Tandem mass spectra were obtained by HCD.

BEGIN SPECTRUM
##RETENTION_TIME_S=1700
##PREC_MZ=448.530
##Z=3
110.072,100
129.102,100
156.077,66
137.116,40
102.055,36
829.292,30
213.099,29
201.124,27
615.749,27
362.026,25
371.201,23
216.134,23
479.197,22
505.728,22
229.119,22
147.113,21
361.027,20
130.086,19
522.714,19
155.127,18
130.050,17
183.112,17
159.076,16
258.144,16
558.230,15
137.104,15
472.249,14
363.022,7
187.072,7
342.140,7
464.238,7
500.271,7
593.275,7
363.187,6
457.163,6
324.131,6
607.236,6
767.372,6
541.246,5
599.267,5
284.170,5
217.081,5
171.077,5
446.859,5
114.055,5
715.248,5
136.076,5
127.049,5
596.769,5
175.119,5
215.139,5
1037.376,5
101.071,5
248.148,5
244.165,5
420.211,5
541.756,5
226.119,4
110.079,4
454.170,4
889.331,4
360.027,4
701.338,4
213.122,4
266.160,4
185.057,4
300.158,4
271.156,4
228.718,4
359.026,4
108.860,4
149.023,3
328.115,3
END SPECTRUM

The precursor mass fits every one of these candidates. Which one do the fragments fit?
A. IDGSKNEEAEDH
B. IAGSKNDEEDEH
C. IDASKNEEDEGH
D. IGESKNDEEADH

C fits best. Matched b and y fragment ions: 4 for A, 2 for B, 13 for C and 9 for D.

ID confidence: very strong, 99%
Interpreted peaks: 156.077 (y1) | 213.099 (y2) | 342.140 (y3) | 457.163 (y4) | 715.248 (y6) | 829.292 (y7) | 479.197 (y8^2+) | 522.714 (y9^2+) | 558.230 (y10^2+) | 615.749 (y11^2+) | 229.119 (b2) | 300.158 (b3) | 258.144 (b5^2+) | 324.131 (y3-H2O) | 607.236 (y11-NH3^2+) | 201.124 (a2) | 102.055 (imm E) | 110.072 (imm H)